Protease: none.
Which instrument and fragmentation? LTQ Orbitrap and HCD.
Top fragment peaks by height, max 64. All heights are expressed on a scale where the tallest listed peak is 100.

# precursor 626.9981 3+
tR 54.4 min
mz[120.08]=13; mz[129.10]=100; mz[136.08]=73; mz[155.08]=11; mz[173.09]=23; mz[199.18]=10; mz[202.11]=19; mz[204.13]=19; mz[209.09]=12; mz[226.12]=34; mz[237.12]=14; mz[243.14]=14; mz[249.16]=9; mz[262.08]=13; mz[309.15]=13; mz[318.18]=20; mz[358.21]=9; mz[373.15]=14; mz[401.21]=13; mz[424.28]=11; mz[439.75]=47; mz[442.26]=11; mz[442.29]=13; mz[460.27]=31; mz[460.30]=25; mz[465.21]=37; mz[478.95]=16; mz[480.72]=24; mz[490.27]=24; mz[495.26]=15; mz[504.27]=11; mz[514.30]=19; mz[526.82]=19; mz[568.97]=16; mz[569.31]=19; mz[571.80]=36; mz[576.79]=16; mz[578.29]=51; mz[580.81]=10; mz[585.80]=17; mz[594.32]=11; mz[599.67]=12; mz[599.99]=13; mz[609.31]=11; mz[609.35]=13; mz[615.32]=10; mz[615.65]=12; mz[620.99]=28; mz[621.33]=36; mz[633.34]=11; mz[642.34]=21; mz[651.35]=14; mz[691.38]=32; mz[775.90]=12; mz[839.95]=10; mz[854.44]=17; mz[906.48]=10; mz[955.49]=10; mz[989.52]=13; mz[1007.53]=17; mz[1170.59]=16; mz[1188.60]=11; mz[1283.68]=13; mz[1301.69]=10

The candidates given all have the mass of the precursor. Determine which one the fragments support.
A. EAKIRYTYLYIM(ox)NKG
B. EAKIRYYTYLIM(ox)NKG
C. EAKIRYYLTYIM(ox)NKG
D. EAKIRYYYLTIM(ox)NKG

B = EAKIRYYTYLIM(ox)NKG. b and y ion matches: 10 for A, 12 for B, 10 for C and 10 for D.

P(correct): 0.99
Peak labels: immonium Y 136.08 | y5+ 578.29 | y4+ 465.21 | parent-NH3+++ 621.33 | y6+ 691.38 | parent-H2O+++ 620.99 | a2+ 173.09 | b10-H2O++ 642.34 | y3+ 318.18 | y2+ 204.13 | y5-CH4SO+ 514.30 | b9-H2O++ 585.80 | b8-H2O+ 1007.53 | y7+ 854.44 | b9-H2O+ 1170.59 | internal NK 243.14 | b10++ 651.35 | b10-H2O+ 1283.68 | internal M(ox)N 262.08 | y4-CH4SO+ 401.21 | y12++ 775.90 | b9+ 1188.60 | b8-H2O++ 504.27 | b7-H2O+ 906.48 | y13++ 839.95 | y8+ 955.49 | b10+ 1301.69